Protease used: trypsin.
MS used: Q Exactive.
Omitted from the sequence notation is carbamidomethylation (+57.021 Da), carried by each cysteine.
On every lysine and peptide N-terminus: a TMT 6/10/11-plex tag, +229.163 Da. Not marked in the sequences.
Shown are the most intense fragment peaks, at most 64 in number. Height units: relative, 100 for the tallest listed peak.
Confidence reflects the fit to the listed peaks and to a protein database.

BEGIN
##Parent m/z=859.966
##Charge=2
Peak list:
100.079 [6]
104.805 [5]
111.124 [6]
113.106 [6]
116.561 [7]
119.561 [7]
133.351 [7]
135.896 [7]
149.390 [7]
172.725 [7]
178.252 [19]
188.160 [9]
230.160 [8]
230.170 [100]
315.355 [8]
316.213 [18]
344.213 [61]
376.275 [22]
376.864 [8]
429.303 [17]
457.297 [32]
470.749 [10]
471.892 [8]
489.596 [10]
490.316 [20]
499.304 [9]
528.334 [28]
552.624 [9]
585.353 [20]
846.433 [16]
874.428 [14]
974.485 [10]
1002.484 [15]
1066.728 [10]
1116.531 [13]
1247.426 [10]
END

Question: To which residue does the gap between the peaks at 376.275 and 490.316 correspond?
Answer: Observed 114.041, residue mass 114.043, matched to asparagine (N).

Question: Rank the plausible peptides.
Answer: NLAGECQNINK - near certain, 99%

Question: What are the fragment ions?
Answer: [(230.17, "tag ion"), (344.21, "b1"), (457.30, "b2"), (528.33, "b3"), (376.28, "y1"), (585.35, "b4"), (490.32, "y2"), (429.30, "a2"), (846.43, "a6"), (1002.48, "b7"), (874.43, "b6"), (1116.53, "b8"), (974.49, "a7")]

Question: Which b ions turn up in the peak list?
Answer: b1, b2, b3, b4, b6, b7 and b8.

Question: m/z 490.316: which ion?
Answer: That peak, m/z 490.316, is y2: the last 2 residues (NK), charge 1+.

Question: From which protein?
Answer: Nesprin-2 (SYNE2, Q8WXH0), residues 548 to 558.